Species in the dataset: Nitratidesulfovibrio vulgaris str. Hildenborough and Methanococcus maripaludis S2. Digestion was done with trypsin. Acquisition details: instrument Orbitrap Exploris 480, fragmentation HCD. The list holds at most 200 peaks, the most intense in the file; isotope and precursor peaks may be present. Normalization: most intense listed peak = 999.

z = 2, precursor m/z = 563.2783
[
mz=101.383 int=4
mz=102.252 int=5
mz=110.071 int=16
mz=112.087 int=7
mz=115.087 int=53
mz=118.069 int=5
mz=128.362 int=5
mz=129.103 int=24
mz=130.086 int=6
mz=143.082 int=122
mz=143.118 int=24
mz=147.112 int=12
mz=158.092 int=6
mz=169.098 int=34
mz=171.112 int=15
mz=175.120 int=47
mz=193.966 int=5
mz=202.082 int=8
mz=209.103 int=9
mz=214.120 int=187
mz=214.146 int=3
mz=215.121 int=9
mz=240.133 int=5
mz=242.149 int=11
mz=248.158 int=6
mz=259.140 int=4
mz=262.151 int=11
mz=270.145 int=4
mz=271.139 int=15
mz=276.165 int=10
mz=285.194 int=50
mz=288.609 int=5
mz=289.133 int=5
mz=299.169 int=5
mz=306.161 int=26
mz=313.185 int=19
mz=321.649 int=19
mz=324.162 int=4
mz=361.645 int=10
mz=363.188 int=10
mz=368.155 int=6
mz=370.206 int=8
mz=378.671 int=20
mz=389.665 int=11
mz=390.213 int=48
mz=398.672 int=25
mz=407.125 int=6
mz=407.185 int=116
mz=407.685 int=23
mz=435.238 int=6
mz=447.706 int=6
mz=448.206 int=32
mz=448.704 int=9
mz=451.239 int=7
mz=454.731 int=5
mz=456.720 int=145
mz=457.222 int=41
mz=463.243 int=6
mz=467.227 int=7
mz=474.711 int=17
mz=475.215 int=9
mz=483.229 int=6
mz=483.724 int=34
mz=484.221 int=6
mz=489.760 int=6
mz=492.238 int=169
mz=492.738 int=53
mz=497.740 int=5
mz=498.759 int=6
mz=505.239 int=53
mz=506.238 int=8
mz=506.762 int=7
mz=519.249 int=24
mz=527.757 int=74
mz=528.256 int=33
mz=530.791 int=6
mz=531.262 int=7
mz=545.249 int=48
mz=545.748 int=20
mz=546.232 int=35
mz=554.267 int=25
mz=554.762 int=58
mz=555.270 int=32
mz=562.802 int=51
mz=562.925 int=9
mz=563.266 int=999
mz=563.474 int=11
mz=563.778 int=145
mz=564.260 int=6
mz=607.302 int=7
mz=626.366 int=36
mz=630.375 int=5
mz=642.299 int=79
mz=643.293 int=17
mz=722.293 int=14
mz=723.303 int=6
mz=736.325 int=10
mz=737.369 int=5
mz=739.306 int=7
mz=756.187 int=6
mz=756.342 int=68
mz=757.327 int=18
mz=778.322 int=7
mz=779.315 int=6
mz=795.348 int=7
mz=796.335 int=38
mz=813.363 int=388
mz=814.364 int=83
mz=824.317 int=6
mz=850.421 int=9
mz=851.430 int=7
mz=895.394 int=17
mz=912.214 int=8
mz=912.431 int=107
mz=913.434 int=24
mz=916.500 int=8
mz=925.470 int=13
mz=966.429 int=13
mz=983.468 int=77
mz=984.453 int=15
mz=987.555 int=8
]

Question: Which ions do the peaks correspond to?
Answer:
ion	m/z
y1	175.120
y2	276.165
y3	390.213
y4	505.239
y5	642.299
y5^2+	321.649
y6	756.342
y6^2+	378.671
y7	813.363
y7^2+	407.185
y8	912.431
y8^2+	456.720
y9	983.468
y9^2+	492.238
y10^2+	527.757
b2	143.082
b3	214.120
b4	313.185
b5	370.206
y1-17	158.092
y2-17	259.140
y7-18	795.348
y7-17	796.335
y7-17^2+	398.672
y8-17^2+	448.206
y9-18^2+	483.229
y9-17^2+	483.724
y10-17^2+	519.249
b6-17	467.227
a2	115.087
a4	285.194
p-18^2+	554.267
p-17^2+	554.762
AV-28 internal	143.118
AV internal	171.112
AAV internal	242.149
VGN internal	271.139
immonium H	110.071
immonium R-17	112.087
b3 isotope	215.121
y7^2+ isotope	407.685
y8-17^2+ isotope	448.704
y8^2+ isotope	457.222
y9-17^2+ isotope	484.221
y9^2+ isotope	492.738
y4 isotope	506.238
y10^2+ isotope	528.256
y7 isotope	814.364
y8 isotope	913.434

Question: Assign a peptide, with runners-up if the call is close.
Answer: AAAVGNHDNTR
Posterior probability: 99%
Other possibilities: none found